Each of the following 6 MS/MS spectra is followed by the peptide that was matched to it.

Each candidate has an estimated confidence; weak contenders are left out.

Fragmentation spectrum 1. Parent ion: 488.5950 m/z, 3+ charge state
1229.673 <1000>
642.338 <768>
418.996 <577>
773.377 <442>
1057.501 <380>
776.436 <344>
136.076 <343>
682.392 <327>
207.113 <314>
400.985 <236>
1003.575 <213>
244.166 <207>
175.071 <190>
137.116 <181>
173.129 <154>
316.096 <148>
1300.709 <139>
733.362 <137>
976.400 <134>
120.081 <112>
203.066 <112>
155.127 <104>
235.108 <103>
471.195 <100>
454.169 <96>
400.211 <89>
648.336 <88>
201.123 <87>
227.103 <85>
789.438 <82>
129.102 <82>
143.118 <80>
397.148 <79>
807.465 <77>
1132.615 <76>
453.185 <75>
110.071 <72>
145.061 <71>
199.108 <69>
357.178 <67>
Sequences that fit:
* YAPENLDEQIK[Label:13C(6)15N(2)]K[Label:13C(6)15N(2)]: near certain
Backbone bonds with an ion: 5 of 11
Protein: Complex I assembly factor ACAD9, mitochondrial (ACAD9, Q9H845)
Species: Homo sapiens
Neutral mass: 1462.763 Da
Annotation: 1229.67 [y10], 642.34 [y11-NH3^2], 136.08 [immonium Y], 207.11 [a2], 1003.58 [y8], 137.12 [y1-H2O], 1300.71 [y11], 155.13 [y1], 235.11 [b2], 227.10 [int(PE)], 1132.62 [y9], 199.11 [int(PE-CO)], 357.18 [int(ENL)]

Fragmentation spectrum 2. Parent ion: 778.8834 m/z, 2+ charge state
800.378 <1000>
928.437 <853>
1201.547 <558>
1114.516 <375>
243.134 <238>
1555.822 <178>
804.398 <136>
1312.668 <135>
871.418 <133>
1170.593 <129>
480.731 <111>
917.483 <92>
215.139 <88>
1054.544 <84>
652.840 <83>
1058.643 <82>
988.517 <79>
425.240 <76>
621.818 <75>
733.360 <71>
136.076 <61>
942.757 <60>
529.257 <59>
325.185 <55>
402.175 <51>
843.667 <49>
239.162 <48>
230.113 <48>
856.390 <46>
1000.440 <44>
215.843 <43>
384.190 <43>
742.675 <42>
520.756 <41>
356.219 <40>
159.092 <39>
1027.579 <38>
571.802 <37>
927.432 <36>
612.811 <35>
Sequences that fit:
* ELISWGAPGSADSTR[Label:13C(6)15N(4)]: very likely
Backbone bonds with an ion: 6 of 14
Protein: Antigen peptide transporter 1 (TAP1, Q03518)
Species: Homo sapiens
Neutral mass: 1555.752 Da
Annotation: 800.38 [y8], 928.44 [y10], 1201.55 [y12], 1114.52 [y11], 243.13 [b2], 871.42 [y9], 215.14 [a2], 425.24 [b4-H2O], 402.18 [int(SWGA)], 356.22 [b3], 159.09 [immonium W]

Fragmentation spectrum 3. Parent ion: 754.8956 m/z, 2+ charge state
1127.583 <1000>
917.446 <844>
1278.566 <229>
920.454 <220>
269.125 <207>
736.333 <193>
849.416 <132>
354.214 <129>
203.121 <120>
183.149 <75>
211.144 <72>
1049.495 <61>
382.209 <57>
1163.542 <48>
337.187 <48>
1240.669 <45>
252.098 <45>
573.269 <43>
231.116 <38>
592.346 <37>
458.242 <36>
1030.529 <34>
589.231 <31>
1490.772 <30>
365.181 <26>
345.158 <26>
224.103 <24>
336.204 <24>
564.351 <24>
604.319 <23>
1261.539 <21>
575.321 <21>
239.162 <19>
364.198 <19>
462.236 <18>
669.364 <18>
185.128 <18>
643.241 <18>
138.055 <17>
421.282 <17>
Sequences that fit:
* NGPLPIPSEGSGFTK[Label:13C(6)15N(2)]: very likely
Backbone bonds with an ion: 6 of 14
Protein: Proteasome adapter and scaffold protein ECM29 (ECPAS, Q5VYK3)
Species: Homo sapiens
Neutral mass: 1507.777 Da
Annotation: 1127.58 [y11], 917.45 [y9], 269.13 [b3], 354.21 [a4], 183.15 [int(PL-CO)], 211.14 [int(PL)], 382.21 [b4], 1240.67 [y12], 252.10 [b3-NH3], 592.35 [b6], 1030.53 [y10], 365.18 [b4-NH3], 564.35 [a6], 604.32 [y6], 575.32 [b6-NH3], 364.20 [b4-H2O], 462.24 [b5-NH3], 669.36 [y13^2], 421.28 [int(PLPI)]

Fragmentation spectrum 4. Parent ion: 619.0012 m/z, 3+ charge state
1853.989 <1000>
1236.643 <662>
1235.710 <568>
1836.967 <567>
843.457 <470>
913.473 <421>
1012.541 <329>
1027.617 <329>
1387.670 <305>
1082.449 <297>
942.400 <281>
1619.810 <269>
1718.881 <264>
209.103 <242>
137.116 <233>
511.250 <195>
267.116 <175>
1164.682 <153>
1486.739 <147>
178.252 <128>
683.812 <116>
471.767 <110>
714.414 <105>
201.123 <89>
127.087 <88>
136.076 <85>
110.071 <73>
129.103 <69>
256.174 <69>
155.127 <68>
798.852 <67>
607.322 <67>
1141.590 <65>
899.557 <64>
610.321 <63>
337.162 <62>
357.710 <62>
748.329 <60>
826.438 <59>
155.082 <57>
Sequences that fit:
* K[Label:13C(6)15N(2)]VNLNHEVSNEDVLTK[Label:13C(6)15N(2)]: near certain
Backbone bonds with an ion: 10 of 15
Protein: FAST kinase domain-containing protein 2, mitochondrial (FASTKD2, Q9NYY8)
Species: Homo sapiens
Neutral mass: 1853.982 Da
Annotation: 843.46 [b7], 913.47 [y8], 1012.54 [y9], 1387.67 [b12], 1619.81 [y14], 1718.88 [y15], 137.12 [y1-H2O], 1486.74 [b13], 471.77 [b8^2], 714.41 [b6], 110.07 [immonium H], 256.17 [y2], 155.13 [y1], 1141.59 [y10], 357.71 [b6^2], 826.44 [y7]

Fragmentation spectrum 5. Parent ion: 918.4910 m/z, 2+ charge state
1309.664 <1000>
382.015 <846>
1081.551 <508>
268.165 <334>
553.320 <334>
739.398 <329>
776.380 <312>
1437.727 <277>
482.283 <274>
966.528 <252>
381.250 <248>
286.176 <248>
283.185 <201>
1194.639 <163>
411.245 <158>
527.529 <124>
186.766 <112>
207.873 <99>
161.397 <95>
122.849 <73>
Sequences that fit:
* ALTLQDLDNIWAAQAGK[Label:13C(6)15N(2)]: near certain
Backbone bonds with an ion: 11 of 16
Neutral mass: 1834.967 Da
Annotation: 1309.66 [y12], 1081.55 [y10], 268.17 [b3-H2O], 553.32 [y6], 739.40 [y7], 1437.73 [y13], 482.28 [y5], 966.53 [y9], 381.25 [b4-H2O], 286.18 [b3], 283.19 [y3], 1194.64 [y11], 411.25 [y4]

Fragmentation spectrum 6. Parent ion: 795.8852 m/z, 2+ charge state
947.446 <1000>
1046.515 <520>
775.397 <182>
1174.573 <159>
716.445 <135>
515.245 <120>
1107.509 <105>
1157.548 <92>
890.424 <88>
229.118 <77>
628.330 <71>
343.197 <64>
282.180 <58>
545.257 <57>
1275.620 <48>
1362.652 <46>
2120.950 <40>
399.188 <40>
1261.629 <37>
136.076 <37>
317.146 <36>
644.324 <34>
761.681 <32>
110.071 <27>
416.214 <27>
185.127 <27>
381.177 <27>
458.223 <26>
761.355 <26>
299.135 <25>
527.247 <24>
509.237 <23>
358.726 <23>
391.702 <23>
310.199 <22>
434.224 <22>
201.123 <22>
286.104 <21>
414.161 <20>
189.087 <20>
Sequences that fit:
* LDSTQVGDFLGDSAR[Label:13C(6)15N(4)]: near certain
Backbone bonds with an ion: 12 of 14
Protein: Brefeldin A-inhibited guanine nucleotide-exchange protein 2 (ARFGEF2, Q9Y6D5)
Species: Homo sapiens
Neutral mass: 1589.756 Da
Annotation: 947.45 [y9], 1046.52 [y10], 775.40 [y7], 1174.57 [y11], 515.25 [y5], 1157.55 [y11-NH3], 890.42 [y8], 229.12 [b2], 628.33 [y6], 343.20 [y3], 545.26 [b5], 1275.62 [y12], 1362.65 [y13], 399.19 [b4-H2O], 317.15 [int(STQ)], 644.32 [b6], 416.21 [int(STQV)], 185.13 [y1], 458.22 [y4], 299.14 [int(STQ-H2O)], 527.25 [b5-H2O], 201.12 [a2], 189.09 [int(ST)]

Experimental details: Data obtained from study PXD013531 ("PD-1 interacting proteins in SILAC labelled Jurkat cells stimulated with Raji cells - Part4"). The sample material stems from Homo sapiens. Cleavage enzyme: trypsin. MS used: Orbitrap Fusion Lumos. The software merged each recognised isotope cluster into one peak at charge 1.